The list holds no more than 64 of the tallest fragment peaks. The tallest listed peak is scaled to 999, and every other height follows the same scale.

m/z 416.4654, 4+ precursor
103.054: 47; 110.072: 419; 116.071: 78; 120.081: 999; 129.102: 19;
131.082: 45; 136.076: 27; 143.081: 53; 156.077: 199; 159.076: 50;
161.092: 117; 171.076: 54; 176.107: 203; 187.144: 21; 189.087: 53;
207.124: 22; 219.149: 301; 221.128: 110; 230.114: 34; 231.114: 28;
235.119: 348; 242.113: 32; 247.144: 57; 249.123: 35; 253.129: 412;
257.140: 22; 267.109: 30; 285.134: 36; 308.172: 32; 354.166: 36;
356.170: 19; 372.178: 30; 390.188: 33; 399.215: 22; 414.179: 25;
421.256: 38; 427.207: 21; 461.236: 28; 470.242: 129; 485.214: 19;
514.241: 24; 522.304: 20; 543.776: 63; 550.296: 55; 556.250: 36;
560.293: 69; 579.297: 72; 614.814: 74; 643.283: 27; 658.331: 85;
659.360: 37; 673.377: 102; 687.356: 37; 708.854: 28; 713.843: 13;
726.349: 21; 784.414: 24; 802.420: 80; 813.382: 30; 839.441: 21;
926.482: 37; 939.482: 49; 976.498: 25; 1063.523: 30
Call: VFTSAAFHELGLHPH [secure, 99%]
Monoisotopic mass: 1661.8314 Da
Precursor mass error: +0.6 ppm
Intensity explained: 83%
Bond coverage: 12 of 14
Protein match: ATP-dependent DNA helicase DDX31 (DDX31, Q9H8H2)
Position in protein: 226-240
Protein's organism: Homo sapiens
Observed mass: 1661.832 Da
Residues whose order the peaks leave open: V1-F2, G11-L12
Fragment assignments:
110.072 → immonium H
120.081 → immonium F
131.082 → internal SA-CO
143.081 → internal AA
156.077 → y1
159.076 → internal SA
161.092 → internal TS-CO
171.076 → internal TS-H2O
189.087 → internal TS
219.149 → a2
221.128 → internal FT-CO
230.114 → internal SAA
231.114 → internal FT-H2O
235.119 → y2-H2O
247.144 → b2
249.123 → internal FT
253.129 → y2
257.140 → internal FH-CO
267.109 → internal HE
285.134 → internal FH
308.172 → internal GLH
356.170 → internal AFH
372.178 → y3-H2O
390.188 → y3
414.179 → internal FHE
421.256 → internal LGLH
427.207 → internal AAFH
461.236 → y8-H2O²⁺
470.242 → y8²⁺
485.214 → internal AFHE
543.776 → y9²⁺
560.293 → y5
579.297 → y10²⁺
614.814 → y11²⁺
658.331 → y12²⁺
673.377 → y6
708.854 → y13²⁺
784.414 → y7-H2O
802.420 → y7
939.482 → y8

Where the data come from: Species: Homo sapiens. Sample details: material: formalin-fixed paraffin-embedded tumor tissue; clinical group: diffuse large B-cell lymphoma; mixed: patient tumor and super-SILAC cell line standard; extract: tryptic peptides, strong anion exchange fractionation. Fragmentation by HCD.